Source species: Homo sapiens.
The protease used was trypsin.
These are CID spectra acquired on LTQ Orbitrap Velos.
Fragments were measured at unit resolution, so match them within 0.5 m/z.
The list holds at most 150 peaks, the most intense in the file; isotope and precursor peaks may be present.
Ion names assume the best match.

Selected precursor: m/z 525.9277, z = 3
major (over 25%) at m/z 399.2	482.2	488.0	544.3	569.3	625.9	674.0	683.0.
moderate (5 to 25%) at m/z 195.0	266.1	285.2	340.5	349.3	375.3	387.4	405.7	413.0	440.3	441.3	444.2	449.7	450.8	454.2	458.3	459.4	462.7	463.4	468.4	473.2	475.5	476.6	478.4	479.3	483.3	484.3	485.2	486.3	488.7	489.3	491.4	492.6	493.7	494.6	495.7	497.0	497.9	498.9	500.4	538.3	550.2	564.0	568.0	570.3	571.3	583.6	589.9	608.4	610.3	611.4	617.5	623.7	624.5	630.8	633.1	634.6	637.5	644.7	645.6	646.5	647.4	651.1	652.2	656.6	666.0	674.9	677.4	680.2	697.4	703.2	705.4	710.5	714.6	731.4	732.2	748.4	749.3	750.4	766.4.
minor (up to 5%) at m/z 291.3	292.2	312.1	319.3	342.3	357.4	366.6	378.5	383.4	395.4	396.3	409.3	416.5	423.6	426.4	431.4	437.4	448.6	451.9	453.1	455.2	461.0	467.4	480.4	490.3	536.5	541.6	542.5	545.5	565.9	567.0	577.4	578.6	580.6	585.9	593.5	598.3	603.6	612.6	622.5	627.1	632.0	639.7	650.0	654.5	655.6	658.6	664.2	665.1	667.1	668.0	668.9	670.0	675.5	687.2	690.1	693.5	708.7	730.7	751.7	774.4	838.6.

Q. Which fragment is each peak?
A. 399.2 is y3; 569.3 is y5; 285.2 is y5++; 697.4 is y6; 405.7 is y7++; 462.7 is y8++; 544.3 is y9++; 625.9 is y10++; 683.0 is y11++; 488.0 is y12+++; 489.3 is b4; 652.2 is b5; 766.4 is b6; 490.3 is b4 13C; 570.3 is y5 13C

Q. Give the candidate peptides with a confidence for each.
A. NPNYYNLQGISHR (confidence 0.99)

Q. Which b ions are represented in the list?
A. b4, b5 and b6.

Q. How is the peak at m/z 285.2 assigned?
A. m/z 285.2 is assigned as y5++, that is, the last 5 residues (GISHR), charge 2+.